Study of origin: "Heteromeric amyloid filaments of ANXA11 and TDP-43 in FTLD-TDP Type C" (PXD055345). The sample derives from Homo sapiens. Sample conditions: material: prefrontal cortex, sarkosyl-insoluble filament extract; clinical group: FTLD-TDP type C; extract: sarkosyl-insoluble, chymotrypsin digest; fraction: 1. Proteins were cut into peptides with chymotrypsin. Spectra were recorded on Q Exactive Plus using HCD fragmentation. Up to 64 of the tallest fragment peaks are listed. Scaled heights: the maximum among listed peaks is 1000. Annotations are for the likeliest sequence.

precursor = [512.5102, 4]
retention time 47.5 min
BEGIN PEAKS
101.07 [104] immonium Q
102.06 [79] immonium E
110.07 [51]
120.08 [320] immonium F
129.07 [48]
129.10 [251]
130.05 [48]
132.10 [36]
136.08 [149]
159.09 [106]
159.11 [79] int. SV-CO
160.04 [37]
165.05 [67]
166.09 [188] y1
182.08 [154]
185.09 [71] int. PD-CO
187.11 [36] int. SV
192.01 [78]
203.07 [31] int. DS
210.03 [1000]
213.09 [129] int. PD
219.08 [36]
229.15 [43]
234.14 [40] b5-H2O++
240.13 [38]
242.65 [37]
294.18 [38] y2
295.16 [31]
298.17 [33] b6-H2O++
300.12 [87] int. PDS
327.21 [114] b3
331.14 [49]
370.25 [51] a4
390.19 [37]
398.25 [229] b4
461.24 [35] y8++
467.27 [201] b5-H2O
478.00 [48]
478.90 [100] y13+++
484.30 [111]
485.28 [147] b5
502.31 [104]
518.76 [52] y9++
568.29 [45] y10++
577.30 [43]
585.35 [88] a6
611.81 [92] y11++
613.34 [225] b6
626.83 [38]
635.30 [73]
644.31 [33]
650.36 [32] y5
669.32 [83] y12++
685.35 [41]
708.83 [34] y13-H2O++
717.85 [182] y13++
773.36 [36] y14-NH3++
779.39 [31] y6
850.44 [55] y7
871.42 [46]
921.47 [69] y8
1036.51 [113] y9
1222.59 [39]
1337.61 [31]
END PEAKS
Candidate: RAVASQPDSVDAAERAEKF
Est. probability: 99%
Theoretical neutral mass: 2046.0130 Da
Precursor error: -0.7 ppm
Backbone bonds with an ion: 14 of 18
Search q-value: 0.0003
Source protein: 4'-phosphopantetheine phosphatase (PANK4, Q9NVE7)
Position in protein: 462-480
Protein's organism: Homo sapiens
Termini: one end was not made by the enzyme
Order not fixed by the main ion series: R1-V3, R15-E17